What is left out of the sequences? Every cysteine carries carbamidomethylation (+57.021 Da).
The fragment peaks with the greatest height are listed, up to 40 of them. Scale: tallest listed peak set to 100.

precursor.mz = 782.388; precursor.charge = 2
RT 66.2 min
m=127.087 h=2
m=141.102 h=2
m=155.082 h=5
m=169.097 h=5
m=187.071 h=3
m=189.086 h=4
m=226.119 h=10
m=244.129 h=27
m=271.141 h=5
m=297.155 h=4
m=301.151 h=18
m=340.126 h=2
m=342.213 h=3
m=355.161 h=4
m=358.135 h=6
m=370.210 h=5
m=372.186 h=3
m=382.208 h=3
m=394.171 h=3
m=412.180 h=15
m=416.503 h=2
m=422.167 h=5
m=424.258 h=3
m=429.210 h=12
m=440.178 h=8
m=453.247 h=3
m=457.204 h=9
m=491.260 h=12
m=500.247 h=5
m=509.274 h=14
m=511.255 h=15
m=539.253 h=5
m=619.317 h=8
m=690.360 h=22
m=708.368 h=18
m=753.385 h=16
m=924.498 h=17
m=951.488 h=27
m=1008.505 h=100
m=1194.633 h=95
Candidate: GENGVVGPTGPVGAAGPAG (confidence 0.99)
Chemical formula: C66H106N20O24
Monoisotopic mass: 1562.7689 Da
Bond coverage: 10 of 18
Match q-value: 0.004
Taxon: Homo sapiens
What each peak is:
| m/z | ion |
|---|---|
| 127.087 | internal GP-CO |
| 141.102 | internal PA-CO |
| 155.082 | internal GP |
| 169.097 | internal PA |
| 187.071 | b(2) |
| 226.119 | y(3)-H2O |
| 244.129 | y(3) |
| 271.141 | internal NGV |
| 297.155 | internal AAGP |
| 301.151 | y(4) |
| 340.126 | b(4)-H2O |
| 358.135 | b(4) |
| 370.210 | internal NGVV |
| 372.186 | y(5) |
| 429.210 | a(5) |
| 440.178 | b(5)-NH3 |
| 453.247 | internal PVGAAG |
| 457.204 | b(5) |
| 500.247 | y(7) |
| 509.274 | internal PTGPVG |
| 539.253 | b(6)-NH3 |
| 753.385 | y(10) |
| 951.488 | y(12) |
| 1008.505 | y(13) |

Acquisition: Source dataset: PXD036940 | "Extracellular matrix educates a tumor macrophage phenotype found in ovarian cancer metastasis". In terms of species, the sample is from Homo sapiens. Recorded for this sample: clinical group: ovarian cancer metastasis; extract: ECM enrichment, urea solubilization, trypsin digest. The proteins underwent trypsin digestion. Spectra from Q Exactive.